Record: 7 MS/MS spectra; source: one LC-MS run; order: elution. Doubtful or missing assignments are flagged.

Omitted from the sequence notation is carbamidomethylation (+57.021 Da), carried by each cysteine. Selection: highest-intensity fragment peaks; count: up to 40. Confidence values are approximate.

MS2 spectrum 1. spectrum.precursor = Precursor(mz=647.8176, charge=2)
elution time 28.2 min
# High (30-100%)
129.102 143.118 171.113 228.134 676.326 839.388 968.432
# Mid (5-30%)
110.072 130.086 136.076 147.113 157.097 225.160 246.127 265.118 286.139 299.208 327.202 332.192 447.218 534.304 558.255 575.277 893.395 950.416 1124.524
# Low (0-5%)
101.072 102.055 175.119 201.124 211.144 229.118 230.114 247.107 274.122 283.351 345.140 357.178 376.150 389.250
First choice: AVGVEYTQN[Deamidated]GQK
Match probability: 99%
Calculated mass: 1293.6201 Da | Precursor mass error: +0.4 ppm | Order not fixed by the main ion series: A1-V2, G10-Q11
Ion assignments:
147.113	y1
332.192	y3
447.218	y4
575.277	y5
676.326	y6
839.388	y7
968.432	y8
1124.524	y10
171.113	b2
228.134	b3
327.202	b4
129.102	y1-H2O
130.086	y1-NH3
558.255	y5-NH3
950.416	y8-H2O
143.118	a2
299.208	a4
157.097	internal-VG
201.124	internal-VE-CO
229.118	internal-VE
230.114	internal-TQ
247.107	internal-YT-H2O
265.118	internal-YT
286.139	internal-GVE
345.140	internal-TQN[Deamidated]
101.072	imm Q
102.055	imm E
136.076	imm Y

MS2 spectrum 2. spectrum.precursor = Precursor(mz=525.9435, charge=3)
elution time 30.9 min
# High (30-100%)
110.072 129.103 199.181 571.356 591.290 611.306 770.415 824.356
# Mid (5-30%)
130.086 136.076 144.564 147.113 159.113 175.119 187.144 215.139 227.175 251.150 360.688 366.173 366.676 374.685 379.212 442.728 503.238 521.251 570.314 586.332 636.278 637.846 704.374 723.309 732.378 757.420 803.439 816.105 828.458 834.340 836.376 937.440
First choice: RWGPNHAADPIVSR
Match probability: 75%
Ion assignments:
175.119	y1
571.356	y5
757.420	y7
379.212	y7²⁺
828.458	y8
611.306	b5
374.685	b6²⁺
503.238	b9²⁺
366.173	b6-NH3²⁺
110.072	imm H

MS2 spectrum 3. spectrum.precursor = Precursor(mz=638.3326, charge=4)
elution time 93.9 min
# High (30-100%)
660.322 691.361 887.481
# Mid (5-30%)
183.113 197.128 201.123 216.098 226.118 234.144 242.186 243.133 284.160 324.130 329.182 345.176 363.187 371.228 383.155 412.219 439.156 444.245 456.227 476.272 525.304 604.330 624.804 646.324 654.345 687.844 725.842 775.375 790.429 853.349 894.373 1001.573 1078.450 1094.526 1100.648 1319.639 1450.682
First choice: IKEWVDAHDPGAMVIPVSGAIESK selected as M+1
Match probability: 99%
Calculated mass: 2548.2996 Da | Order not fixed by the main ion series: I1-K2, W4-D9, P10-G11, G19-A20, S23-K24
Ion assignments:
234.144	y2
363.187	y3
476.272	y4
604.330	y6
691.361	y7
790.429	y8
887.481	y9
444.245	y9²⁺
242.186	b2
371.228	b3
1094.526	b9
624.804	b11²⁺
1319.639	b12
660.322	b12²⁺
1450.682	b13
725.842	b13²⁺
775.375	b14²⁺
345.176	y3-H2O
197.128	internal-PV
216.098	internal-SGA
226.118	internal-PGA
243.133	internal-IE
284.160	internal-PVS
324.130	internal-DAH
329.182	internal-SGAI
412.219	internal-PVSGA
439.156	internal-DAHD
456.227	internal-PGAMV
525.304	internal-PVSGAI

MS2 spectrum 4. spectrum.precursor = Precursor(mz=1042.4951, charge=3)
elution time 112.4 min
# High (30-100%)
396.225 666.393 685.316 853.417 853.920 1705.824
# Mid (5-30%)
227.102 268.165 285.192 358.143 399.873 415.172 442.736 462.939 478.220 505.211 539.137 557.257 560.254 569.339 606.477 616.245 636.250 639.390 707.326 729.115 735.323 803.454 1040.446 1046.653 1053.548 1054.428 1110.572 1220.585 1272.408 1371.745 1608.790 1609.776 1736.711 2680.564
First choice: SSDPGLQPEMFMVPPTGAGDGYSHPPPLSR selected as M+1
Match probability: 90%
Calculated mass: 3123.4430 Da | Order not fixed by the main ion series: S1-L6, P8-V13, P15-D20, Y22-S23, P26-R30
Ion assignments:
569.339	y5
666.393	y6
803.454	y7
1053.548	y9
1110.572	y10
1608.790	y16
1705.824	y17
853.417	y17²⁺
1220.585	y23²⁺
557.257	b6
685.316	b7
227.102	internal-PE
268.165	internal-PGL
358.143	internal-PEM
396.225	internal-PGLQ
505.211	internal-PEMF
636.250	internal-PEMFM
735.323	internal-PEMFMV
853.920	y17²⁺ M+1

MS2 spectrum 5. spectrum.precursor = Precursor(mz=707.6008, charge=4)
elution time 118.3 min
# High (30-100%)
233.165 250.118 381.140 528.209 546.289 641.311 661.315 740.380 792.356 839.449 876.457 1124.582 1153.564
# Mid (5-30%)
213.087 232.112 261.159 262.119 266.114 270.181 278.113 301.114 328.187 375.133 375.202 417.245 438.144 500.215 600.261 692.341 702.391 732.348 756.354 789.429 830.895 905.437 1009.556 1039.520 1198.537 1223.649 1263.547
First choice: GVLN[Deamidated]GQDAIQAVNYCVDGIVVSNHGAR
Match probability: 80%
Ion assignments:
641.311	y6
740.380	y7
839.449	y8
1009.556	y10
1124.582	y11
1223.649	y12
692.341	y13²⁺
830.895	y15²⁺
270.181	b3
756.354	b8
301.114	internal-N[Deamidated]GQ
328.187	internal-VLN[Deamidated]
375.133	internal-CVD
438.144	internal-NYC

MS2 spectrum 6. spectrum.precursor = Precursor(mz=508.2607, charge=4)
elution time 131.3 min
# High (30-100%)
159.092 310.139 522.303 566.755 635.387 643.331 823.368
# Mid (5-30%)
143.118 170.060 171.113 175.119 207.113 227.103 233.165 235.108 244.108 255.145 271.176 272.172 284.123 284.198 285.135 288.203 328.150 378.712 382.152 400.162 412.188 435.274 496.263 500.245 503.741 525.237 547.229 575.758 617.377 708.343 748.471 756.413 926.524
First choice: VREDHADPETMLLSFLR selected as M+1
Match probability: 99%
Calculated mass: 2028.0099 Da | Order not fixed by the main ion series: V1-D4, H5-A6, P8-E9
Ion assignments:
175.119	y1
288.203	y2
435.274	y3
522.303	y4
635.387	y5
748.471	y6
500.245	b4
708.343	b6
823.368	b7
412.188	b7²⁺
525.237	b9²⁺
575.758	b10²⁺
271.176	y2-NH3
617.377	y5-H2O
566.755	b10-H2O²⁺
207.113	internal-SF-CO
227.103	internal-PE
235.108	internal-SF
284.123	internal-ADP
310.139	internal-PET-H2O
328.150	internal-PET

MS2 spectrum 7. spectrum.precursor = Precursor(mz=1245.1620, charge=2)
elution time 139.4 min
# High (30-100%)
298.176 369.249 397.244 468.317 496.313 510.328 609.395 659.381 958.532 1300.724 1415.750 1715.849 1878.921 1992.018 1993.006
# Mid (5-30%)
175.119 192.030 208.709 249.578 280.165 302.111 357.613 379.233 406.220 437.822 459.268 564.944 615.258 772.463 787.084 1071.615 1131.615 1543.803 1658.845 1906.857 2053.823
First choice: VPSLVIYGDQDTQLGEISLGNLR selected as M+2
Match probability: 99%
Calculated mass: 2486.3017 Da | Order not fixed by the main ion series: V1-L4, T12-Q13, G15-E16, S18-L19, G20-L22
Ion assignments:
175.119	y1
459.268	y4
659.381	y6
958.532	y9
1071.615	y10
1300.724	y12
1415.750	y13
1543.803	y14
1658.845	y15
1878.921	y17
1992.018	y18
397.244	b4
496.313	b5
609.395	b6
772.463	b7
1715.849	b16
379.233	b4-H2O
369.249	a4
468.317	a5
280.165	internal-PSL-H2O
298.176	internal-PSL
510.328	internal-PSLVI
1993.006	y18 M+1

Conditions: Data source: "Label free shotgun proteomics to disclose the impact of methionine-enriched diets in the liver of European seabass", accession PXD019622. Species of origin: Dicentrarchus labrax. Recorded for this sample: material: liver; time: 85 days of feeding. Proteins were digested with trypsin. Data acquired on Q Exactive.